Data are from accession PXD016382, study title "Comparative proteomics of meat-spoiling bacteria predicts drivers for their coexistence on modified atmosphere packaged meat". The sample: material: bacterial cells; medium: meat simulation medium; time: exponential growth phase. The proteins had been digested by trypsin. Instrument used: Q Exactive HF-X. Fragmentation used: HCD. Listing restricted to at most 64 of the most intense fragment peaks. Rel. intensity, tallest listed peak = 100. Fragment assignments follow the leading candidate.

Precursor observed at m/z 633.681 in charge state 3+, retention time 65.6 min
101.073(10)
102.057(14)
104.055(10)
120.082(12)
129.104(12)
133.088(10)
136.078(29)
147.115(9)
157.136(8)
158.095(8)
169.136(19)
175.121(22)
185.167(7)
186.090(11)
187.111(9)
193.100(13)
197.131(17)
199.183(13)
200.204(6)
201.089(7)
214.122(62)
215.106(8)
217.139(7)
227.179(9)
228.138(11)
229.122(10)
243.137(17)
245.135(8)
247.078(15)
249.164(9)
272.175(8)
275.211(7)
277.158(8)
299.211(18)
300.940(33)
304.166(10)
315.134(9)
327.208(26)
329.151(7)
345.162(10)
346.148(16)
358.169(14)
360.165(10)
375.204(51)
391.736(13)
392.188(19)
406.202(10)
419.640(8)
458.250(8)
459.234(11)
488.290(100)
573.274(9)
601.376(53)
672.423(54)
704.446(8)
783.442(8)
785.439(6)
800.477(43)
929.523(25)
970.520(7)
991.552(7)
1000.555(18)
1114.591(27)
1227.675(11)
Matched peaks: 175.121 (y1); 304.166 (y2); 375.204 (y3); 488.290 (y4); 601.376 (y5); 800.477 (y7); 929.523 (y8); 1000.555 (y9); 1114.591 (y10); 1227.675 (y11); 214.122 (b3); 327.208 (b4); 458.250 (b5); 573.274 (b6); 785.439 (b8); 970.520 (b10); 158.095 (y1-NH3); 783.442 (y7-NH3); 391.736 (y7-H2O^2+); 299.211 (a4); 186.090 (int NA); 187.111 (int DV-CO); 199.183 (int II-CO); 201.089 (int AE); 215.106 (int DV); 217.139 (int IM-CO); 227.179 (int II); 228.138 (int IN); 245.135 (int IM); 247.078 (int MD); 315.134 (int NAE); 329.151 (int AEQ); 346.148 (int MDV); 360.165 (int IMD); 459.234 (int VIMD); 101.073 (imm. Q); 102.057 (imm. E); 104.055 (imm. M)
Proposed peptide: GGVIMDVINAEQAIIAER 99%
Modified residues: none | Intensity explained: 66% | Cleavages seen: 14 of 17 | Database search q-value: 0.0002 | Source protein: Pyridoxal 5'-phosphate synthase subunit PdxS (pdxS, A0A1D2KR74) | Taxon: Brochothrix thermosphacta | Observed mass: 1898.021 Da